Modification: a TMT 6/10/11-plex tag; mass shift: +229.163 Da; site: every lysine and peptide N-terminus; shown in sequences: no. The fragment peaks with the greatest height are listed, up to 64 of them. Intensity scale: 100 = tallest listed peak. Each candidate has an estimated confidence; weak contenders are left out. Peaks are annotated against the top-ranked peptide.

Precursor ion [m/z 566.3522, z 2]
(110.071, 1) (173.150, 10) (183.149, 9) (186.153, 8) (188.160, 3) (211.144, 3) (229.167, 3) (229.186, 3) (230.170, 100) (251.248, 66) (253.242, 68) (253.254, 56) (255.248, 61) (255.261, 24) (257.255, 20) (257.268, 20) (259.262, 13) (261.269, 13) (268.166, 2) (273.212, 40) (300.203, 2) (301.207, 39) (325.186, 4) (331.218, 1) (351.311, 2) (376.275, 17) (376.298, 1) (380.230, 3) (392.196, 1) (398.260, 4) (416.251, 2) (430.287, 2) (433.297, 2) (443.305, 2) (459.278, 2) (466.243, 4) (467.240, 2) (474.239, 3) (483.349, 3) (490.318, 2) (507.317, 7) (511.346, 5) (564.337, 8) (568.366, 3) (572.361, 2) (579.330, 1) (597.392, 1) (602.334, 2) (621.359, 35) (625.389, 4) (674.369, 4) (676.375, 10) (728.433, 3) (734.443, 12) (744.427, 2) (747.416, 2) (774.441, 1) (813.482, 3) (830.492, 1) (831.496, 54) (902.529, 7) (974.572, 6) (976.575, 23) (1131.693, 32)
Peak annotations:
m/z 376.275: y1
m/z 507.317: y2
m/z 564.337: y3
m/z 621.359: y4
m/z 734.443: y5
m/z 831.496: y6
m/z 416.251: y6++
m/z 301.207: b1
m/z 398.260: b2
m/z 511.346: b3
m/z 568.366: b4
m/z 625.389: b5
m/z 273.212: a1
m/z 483.349: a3
m/z 597.392: a5
m/z 1131.693: p
m/z 268.166: int(PLG)
m/z 325.186: int(PLGG)
m/z 230.170: tag ion
Best match: APLGGMK
Assignment confidence: 99%
Modified residues: only the fixed ones
Precursor mass error: +1.0 ppm
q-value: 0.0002
Protein match: 60S ribosomal protein L7-4 (KIW84_013959, A0A9D5GYW1)
Residues: 211-217
Organism: Pisum sativum

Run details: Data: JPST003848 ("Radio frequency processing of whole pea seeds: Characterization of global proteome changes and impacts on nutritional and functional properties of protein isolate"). The sample was prepared from Lathyrus oleraceus subsp. oleraceus. Recorded for this sample: material: seed protein isolate. Digestion was done with trypsin. Measured on Q Exactive.